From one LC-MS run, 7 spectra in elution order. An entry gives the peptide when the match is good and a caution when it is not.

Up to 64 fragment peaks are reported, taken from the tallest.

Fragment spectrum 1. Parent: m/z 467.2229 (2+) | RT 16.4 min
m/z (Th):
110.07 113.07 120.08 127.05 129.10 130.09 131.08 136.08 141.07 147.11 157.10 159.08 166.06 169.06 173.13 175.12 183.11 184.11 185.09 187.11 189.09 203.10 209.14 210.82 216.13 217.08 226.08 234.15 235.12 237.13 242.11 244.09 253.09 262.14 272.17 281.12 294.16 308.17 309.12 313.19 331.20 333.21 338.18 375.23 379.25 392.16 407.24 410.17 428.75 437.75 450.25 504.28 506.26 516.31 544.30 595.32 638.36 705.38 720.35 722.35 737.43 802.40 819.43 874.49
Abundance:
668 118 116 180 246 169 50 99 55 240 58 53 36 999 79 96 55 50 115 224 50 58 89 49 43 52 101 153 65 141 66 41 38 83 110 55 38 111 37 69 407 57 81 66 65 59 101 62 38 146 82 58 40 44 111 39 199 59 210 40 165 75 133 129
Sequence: (+26)-NASEMIDK (prob. 40%)
Observed mass: 932.431 Da
Assigned peaks:
129.10: y1-H2O
147.11: y1
130.09: y1-NH3
113.07: a1
262.14: y2
375.23: y3
410.17: b4-H2O
281.12: b3-H2O
141.07: b1
184.11: a2
506.26: y4
722.35: y6

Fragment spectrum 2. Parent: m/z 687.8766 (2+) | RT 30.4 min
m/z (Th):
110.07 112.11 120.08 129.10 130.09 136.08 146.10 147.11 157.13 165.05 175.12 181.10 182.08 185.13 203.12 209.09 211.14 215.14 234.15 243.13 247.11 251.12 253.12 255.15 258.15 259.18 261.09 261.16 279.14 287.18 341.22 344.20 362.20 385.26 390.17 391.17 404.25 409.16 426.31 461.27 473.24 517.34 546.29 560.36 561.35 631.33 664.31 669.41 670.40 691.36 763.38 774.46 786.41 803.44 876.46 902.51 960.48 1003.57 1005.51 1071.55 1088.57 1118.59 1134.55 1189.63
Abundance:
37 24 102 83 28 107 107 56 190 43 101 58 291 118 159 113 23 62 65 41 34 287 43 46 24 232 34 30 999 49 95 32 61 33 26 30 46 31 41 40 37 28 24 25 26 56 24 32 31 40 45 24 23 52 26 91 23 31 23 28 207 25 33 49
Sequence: (+26)-LFGEVTRPTNSK (prob. 50%)
Observed mass: 1373.739 Da
Assigned peaks:
259.18: a2
1088.57: y10
120.08: immonium F
902.51: y8
129.10: y1-H2O
234.15: y2
147.11: y1
803.44: y7
287.18: b2
473.24: b4
344.20: b3
1071.55: y10-NH3
130.09: y1-NH3
546.29: y5
112.11: a1
786.41: y7-NH3

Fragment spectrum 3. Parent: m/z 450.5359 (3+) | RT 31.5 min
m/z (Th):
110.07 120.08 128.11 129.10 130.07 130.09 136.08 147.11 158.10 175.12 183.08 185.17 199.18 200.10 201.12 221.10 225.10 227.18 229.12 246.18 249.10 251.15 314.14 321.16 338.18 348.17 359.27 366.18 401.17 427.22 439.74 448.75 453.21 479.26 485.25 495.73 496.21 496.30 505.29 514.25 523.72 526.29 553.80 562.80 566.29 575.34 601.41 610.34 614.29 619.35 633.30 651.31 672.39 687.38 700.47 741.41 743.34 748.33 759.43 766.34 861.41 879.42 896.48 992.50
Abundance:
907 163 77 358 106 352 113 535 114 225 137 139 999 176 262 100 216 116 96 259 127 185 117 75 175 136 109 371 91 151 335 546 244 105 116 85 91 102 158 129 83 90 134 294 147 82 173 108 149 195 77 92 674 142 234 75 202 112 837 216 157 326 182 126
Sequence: (+26)-EWQHEEFYR (prob. 55%)
Observed mass: 1348.586 Da
Assigned peaks:
110.07: immonium H
175.12: y1
743.34: y5
338.18: y2
120.08: immonium F
614.29: y4
485.25: y3
136.08: immonium Y
495.73: y7-H2O++
321.16: y2-NH3

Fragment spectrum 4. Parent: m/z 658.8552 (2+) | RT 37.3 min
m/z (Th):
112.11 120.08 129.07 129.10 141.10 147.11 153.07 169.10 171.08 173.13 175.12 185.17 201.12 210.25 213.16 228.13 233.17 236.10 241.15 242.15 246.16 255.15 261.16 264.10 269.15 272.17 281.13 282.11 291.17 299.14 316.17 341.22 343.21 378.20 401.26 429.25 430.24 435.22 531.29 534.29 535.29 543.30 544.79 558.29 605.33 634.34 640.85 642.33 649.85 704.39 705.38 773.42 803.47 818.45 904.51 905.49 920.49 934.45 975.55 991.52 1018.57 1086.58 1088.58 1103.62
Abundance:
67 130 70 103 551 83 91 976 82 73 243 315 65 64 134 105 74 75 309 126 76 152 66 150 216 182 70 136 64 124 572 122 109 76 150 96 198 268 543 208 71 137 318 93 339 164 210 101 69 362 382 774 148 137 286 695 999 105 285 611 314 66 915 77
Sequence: (ac)-QQISLATQMVR (prob. 80%)
Observed mass: 1315.696 Da
Assigned peaks:
905.49: y8
705.38: y6
1018.57: y9
175.12: y1
634.34: y5
818.45: y7
282.11: b2-NH3
299.14: b2
171.08: b1
281.13: b2-H2O
649.85: parent-H2O++

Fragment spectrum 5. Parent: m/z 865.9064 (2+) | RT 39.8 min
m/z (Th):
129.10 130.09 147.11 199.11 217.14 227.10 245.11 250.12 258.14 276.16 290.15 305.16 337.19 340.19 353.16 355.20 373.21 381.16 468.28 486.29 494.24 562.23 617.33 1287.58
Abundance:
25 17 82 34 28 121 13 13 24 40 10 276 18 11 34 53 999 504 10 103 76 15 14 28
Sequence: MLQAPESVLAEHYQD (prob. 60%)
Observed mass: 1729.798 Da
Assigned peaks:
1287.58: y11
217.14: a2
562.23: y4

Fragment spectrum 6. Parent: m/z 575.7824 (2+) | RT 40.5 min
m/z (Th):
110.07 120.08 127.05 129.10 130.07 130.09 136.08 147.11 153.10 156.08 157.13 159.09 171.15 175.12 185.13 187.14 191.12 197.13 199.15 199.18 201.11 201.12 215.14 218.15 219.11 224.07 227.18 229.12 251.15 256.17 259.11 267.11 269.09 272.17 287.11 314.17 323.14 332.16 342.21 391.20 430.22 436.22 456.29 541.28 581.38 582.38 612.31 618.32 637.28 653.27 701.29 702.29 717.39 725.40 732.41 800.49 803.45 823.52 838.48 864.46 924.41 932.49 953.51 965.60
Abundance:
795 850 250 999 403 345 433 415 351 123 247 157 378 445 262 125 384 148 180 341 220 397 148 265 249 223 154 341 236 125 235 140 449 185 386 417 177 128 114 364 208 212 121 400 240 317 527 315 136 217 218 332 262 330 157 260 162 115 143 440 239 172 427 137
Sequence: (+26)-MEFVSEVQR (prob. 50%)
Observed mass: 1149.550 Da
Assigned peaks:
120.08: immonium F
175.12: y1
864.46: y7
130.07: a1
287.11: b2
618.32: y5
717.39: y6
259.11: a2

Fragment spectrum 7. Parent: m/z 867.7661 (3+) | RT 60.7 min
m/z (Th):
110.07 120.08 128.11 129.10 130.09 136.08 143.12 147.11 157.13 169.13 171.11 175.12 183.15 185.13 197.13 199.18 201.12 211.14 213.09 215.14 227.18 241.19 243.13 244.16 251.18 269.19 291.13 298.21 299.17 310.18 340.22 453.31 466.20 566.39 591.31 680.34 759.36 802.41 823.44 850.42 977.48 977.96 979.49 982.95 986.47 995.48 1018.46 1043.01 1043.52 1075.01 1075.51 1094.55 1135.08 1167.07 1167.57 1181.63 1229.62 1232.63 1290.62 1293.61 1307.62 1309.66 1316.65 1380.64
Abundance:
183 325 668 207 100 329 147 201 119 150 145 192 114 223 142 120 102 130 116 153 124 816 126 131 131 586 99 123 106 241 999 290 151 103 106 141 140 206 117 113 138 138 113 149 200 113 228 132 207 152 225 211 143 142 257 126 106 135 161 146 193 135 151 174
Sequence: (ac)-LIALLANGEFHSGEQLGETLGM(ox)SR (prob. 85%)
PTMs: acetylation on the N-terminus and oxidation on M22 | Calculated monoisotopic mass: 2600.2905 Da | Cleavages seen: 12 of 23 | Source protein: Bifunctional ligase/repressor BirA (birA, P06709) | Protein's organism: Escherichia coli | Observed mass: 2600.276 Da
Assigned peaks:
340.22: b3
241.19: a2
128.11: a1
269.19: b2
120.08: immonium F
453.31: b4
1167.57: y22++ M+1
1018.46: y19++
1075.51: y20++ M+1
185.13: internal IA
802.41: y8-CH4SO
986.47: y19-CH4SO++
175.12: y1
110.07: immonium H
1380.64: y13
215.14: internal TL
1075.01: y20++
1316.65: y13-CH4SO
466.20: y4
982.95: y18++
143.12: internal LG-CO
1293.61: y12
171.11: internal LG
1167.07: y22++
197.13: internal TL-H2O
680.34: y6
759.36: y14++
251.18: b2-H2O
227.18: internal LL
298.21: internal IAL
199.18: internal LL-CO
157.13: internal IA-CO
979.49: y9
299.17: internal LAN
566.39: b5

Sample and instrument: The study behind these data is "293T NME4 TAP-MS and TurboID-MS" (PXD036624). The sample was prepared from Homo sapiens. The digesting enzyme was trypsin. Fragmentation was carried out by HCD, with Q Exactive HF as the instrument.